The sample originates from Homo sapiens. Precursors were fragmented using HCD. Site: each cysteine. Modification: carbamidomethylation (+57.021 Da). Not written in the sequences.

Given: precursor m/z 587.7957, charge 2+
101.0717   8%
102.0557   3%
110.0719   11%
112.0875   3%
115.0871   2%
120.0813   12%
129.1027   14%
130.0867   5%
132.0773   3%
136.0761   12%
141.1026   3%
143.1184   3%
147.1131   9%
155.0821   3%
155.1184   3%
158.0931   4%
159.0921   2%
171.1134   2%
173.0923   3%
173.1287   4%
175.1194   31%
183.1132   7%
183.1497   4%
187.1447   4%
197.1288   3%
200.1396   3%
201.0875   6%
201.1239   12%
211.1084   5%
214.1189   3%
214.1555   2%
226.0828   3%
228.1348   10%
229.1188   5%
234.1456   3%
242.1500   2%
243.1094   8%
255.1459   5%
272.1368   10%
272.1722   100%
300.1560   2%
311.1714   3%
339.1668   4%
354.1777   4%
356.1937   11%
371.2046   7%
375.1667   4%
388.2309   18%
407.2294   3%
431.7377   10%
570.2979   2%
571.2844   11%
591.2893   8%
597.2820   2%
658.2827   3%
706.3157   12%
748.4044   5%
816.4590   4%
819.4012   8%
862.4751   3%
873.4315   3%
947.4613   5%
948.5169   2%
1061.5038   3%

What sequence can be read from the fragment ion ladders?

Since the precursor at m/z 587.7957 has charge 2+, its neutral mass is 1173.577 Da.

y ladder (C-terminus first), start = water + proton (19.018):
y1 175.1194: +156.1016 = R
y2 272.1722: +97.0528 = P
y ion 591.2893: +319.1171 = an unread stretch
y ion 706.3157: +115.0264 = D
y ion 819.4012: +113.0855 = L/I
y ion 947.4613: +128.0601 = Q
y ion 1061.5038: +114.0425 = N
From the final y ion to the full peptide (MH+): 113.08 = L/I

From a start of one proton (1.007), the b ions read from the N-terminal end:
b2 228.1348: +227.1275 = perhaps A + R, or L/I + N, or Q + V (order unknown)
b3 356.1937: +128.0589 = Q

Combined: LNQLD(319.1171 Da)PR. These steps give only the mass of each gap. Any L could be I.

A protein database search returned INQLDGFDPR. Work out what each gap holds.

- GFD: calculated 319.117, observed 319.1171
Peptide mass: 1173.578 Da (calculated).

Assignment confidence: firm
Interpreted peaks: y2 272.17; y1 175.12; int LD-CO 201.12; Imm-F 120.08; y6 706.32; b3 356.19; b2 228.13; y7 819.40; int NQ 243.11; Imm-Q 101.07; y5 591.29; int LD 229.12; y8 947.46; y2-NH3 255.15; b2-NH3 211.11; y1-NH3 158.09; b3-NH3 339.17; a2 200.14; y9 1061.50; Imm-R-NH3 112.09; int QL 242.15; int QL-CO 214.16